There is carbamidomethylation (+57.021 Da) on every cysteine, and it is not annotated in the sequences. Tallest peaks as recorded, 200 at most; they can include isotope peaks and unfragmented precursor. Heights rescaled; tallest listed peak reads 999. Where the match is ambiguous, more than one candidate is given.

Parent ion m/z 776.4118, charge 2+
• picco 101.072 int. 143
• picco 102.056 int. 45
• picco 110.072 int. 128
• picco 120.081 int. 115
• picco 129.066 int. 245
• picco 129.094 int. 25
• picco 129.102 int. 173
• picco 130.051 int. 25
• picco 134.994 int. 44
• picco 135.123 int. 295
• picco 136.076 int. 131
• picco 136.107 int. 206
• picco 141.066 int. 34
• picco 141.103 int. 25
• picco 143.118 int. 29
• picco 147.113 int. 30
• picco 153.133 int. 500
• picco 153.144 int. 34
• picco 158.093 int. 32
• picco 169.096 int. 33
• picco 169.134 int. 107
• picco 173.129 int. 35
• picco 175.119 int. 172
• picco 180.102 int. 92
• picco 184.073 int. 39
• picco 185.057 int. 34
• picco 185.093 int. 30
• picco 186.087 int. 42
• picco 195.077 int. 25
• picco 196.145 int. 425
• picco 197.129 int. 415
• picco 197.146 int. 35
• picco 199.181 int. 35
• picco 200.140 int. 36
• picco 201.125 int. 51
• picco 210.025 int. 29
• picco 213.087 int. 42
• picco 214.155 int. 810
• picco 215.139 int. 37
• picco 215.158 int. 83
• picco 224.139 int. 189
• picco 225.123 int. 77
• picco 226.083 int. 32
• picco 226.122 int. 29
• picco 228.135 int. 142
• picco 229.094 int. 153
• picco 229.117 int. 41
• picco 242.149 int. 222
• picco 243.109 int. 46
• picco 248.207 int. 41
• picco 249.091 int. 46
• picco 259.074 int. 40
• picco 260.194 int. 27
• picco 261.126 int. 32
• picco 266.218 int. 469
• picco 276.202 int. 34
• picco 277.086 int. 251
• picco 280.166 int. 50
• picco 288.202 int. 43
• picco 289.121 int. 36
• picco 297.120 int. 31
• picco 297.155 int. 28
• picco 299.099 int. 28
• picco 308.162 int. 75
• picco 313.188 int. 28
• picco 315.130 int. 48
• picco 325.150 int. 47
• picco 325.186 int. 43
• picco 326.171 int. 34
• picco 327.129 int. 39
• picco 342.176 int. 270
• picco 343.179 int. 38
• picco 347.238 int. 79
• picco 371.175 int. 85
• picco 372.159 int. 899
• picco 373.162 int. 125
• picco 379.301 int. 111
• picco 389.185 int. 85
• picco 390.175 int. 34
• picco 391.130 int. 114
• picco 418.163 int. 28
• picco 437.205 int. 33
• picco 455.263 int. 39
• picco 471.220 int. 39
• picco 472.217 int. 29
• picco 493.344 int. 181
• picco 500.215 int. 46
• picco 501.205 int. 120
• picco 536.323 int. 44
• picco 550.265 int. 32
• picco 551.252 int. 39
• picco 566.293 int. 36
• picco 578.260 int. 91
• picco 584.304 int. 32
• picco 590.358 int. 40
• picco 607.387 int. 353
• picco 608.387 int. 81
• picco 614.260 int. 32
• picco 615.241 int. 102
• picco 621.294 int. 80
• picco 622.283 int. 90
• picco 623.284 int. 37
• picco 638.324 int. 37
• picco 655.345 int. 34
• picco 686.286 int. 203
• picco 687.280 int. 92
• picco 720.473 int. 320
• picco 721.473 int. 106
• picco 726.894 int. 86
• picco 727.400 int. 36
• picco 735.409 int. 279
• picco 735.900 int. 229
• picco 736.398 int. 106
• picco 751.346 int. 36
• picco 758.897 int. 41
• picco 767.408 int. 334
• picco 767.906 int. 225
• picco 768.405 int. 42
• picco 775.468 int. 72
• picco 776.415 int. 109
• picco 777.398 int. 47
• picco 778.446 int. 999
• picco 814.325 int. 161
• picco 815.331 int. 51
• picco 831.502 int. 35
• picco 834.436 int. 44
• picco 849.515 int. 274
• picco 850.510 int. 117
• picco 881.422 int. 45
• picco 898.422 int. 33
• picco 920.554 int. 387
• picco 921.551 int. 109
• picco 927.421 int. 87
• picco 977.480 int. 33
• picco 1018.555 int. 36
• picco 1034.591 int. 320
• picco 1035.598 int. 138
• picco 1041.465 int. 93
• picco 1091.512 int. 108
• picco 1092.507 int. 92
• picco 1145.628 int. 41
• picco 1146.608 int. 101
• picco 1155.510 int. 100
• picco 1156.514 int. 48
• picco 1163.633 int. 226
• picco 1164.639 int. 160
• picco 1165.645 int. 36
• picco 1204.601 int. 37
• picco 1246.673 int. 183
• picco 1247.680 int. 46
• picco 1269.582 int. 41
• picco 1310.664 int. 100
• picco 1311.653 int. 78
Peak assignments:
mz,ion
153.133,y1+ +K[+6.0201]
266.218,y2+ +I
379.301,y3+ +I
493.344,y4+ +N
607.387,y5+ +N
720.473,y6+ +I
849.515,y7+ +E
920.554,y8+ +A
1034.591,y9+ +N
1163.633,y10+ +E
1310.664,y11+ +M[+15.9949]
242.149,b2+ +QI
389.185,b3+ +M[+15.9949]
135.123,y1-H2O+
136.107,y1-NH3+
248.207,y2-H2O+
590.358,y5-NH3+
831.502,y7-H2O+
1145.628,y10-H2O+
1146.608,y10-NH3+
1246.673,y11-CH4SO+
224.139,b2-H2O+
225.123,b2-NH3+
325.186,b3-CH4SO+
371.175,b3-H2O+
372.159,b3-NH3+
500.215,b4-H2O+
501.205,b4-NH3+
614.260,b5-H2O+
615.241,b5-NH3+
686.286,b6-NH3+
927.421,b8-H2O+
1041.465,b9-H2O+
1155.510,b10-H2O+
1269.582,b11-NH3+
101.072,a1+
214.155,a2+
767.408,precursor-H2O++
776.415,precursor++
158.093,internal NA-CO
186.087,internal NA
200.140,internal IN-CO
228.135,internal IN
229.094,internal NN
249.091,internal M[+15.9949]E-CO
259.074,internal M[+15.9949]E-H2O
261.126,internal IM[+15.9949]
277.086,internal M[+15.9949]E
297.120,internal ENA-H2O
315.130,internal ENA
342.176,internal INN
391.130,internal M[+15.9949]EN
455.263,internal INNI
471.220,internal EINN
102.056,imm. E
215.158,a2+ iso1
343.179,internal INN iso1
373.162,b3-NH3+ iso1
608.387,y5+ iso1
721.473,y6+ iso1
767.906,precursor-H2O++ iso1
768.405,precursor-H2O++ iso2
921.551,y8+ iso1
1035.598,y9+ iso1
1156.514,b10-H2O+ iso1
1164.639,y10+ iso1
1165.645,y10+ iso2
1247.680,y11-CH4SO+ iso1
Possible identities:
#1 QIM[+15.9949]ENAEINNIIK[+6.0201] (99%)
Formula: C59[13C]6H112N18O23S
Error: +1.3 ppm
Matched intensity: 61%
Bonds covered: 11 of 12
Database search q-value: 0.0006
Observed mass: 1550.809 Da

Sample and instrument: Organism: Mus musculus. The study asks whether TET1 has catalytic activity-independent functions at bivalent genes in mouse embryonic stem cells by mapping its protein interactome. FLAG-tagged TET1 immunoprecipitates were compared with empty-vector immunoprecipitates by SILAC, in two label-swapped biological replicates. Conditions of this sample: material: embryonic stem cells; silac mix: Tet1 FLAG IP (light) vs empty vector IP (heavy). The digestion used trypsin. Note that the data were acquired on LTQ Orbitrap Velos with HCD fragmentation.